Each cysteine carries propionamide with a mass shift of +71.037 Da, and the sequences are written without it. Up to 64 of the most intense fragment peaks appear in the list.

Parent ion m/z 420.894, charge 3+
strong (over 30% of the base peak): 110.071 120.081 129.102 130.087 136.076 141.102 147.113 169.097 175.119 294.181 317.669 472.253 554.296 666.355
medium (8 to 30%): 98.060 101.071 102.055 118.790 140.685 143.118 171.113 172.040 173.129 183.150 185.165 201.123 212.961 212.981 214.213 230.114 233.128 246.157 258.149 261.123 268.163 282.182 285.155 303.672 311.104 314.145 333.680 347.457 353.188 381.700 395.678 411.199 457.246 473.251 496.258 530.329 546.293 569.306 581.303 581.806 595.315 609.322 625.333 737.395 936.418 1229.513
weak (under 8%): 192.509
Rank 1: AGGQPLAPPPEAR
How sure: 99%
Modifications: none; Theoretical neutral mass: 1259.6622 Da; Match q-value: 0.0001; Protein match: NADH:ubiquinone oxidoreductase subunit V3 (NDUFV3, A0A3Q1N7L1); Location: 356-368
Fragment matches: 101.071 is a2, 102.055 is immonium E, 175.119 is y1, 246.157 is y2, 285.155 is y5^2, 314.145 is b4, 333.680 is y6^2, 411.199 is b5, 472.253 is y4, 569.306 is y5, 595.315 is b7, 666.355 is y6, 737.395 is y7

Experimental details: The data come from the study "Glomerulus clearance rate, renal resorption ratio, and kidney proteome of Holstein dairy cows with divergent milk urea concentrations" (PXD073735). The sample comes from Bos taurus. Conditions of this sample: strain: German Holstein; material: kidney cortex and medulla; medium: total mixed ration, 15% crude protein. The protease used was trypsin. Spectra were acquired on Q Exactive HF.